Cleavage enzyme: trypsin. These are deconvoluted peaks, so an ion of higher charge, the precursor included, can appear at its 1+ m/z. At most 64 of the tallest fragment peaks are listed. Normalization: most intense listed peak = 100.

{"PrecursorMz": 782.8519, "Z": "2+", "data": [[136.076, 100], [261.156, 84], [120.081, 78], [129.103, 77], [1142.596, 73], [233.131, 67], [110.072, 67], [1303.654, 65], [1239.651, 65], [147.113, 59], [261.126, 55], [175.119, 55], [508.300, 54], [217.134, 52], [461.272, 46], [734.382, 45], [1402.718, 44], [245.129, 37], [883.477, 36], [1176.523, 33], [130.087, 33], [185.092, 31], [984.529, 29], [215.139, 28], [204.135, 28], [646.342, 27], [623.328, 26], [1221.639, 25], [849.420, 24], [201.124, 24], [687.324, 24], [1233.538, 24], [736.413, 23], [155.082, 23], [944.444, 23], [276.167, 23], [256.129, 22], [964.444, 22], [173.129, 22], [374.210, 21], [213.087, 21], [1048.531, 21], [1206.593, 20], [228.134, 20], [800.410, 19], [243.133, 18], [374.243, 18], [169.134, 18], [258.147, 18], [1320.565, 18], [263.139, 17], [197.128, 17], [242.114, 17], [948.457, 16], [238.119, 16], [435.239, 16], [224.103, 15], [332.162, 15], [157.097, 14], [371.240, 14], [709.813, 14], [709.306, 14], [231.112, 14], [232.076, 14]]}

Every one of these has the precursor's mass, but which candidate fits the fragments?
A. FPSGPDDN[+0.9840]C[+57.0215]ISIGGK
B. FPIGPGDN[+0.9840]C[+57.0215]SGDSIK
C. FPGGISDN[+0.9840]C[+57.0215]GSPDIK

Final answer: A, FPSGPDDN[+0.9840]C[+57.0215]ISIGGK. Compare the matched b and y ions: 13 for A, 4 for B and 4 for C.

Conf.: almost certain
Peaks accounted for: Imm-F = 120.08, y1-H2O+ = 129.10, y1-NH3+ = 130.09, y1+ = 147.11, y2+ = 204.14, a2+ = 217.13, int. PSG-H2O = 224.10, int. IGG = 228.13, int. PSG = 242.11, b2+ = 245.13, int. SIG = 258.15, y3+ = 261.16, b3+ = 332.16, y4+ = 374.24, y5+ = 461.27, y7+ = 734.38, y8+ = 849.42, y9+ = 964.44, y11+ = 1176.52, y12+ = 1233.54, y13+ = 1320.57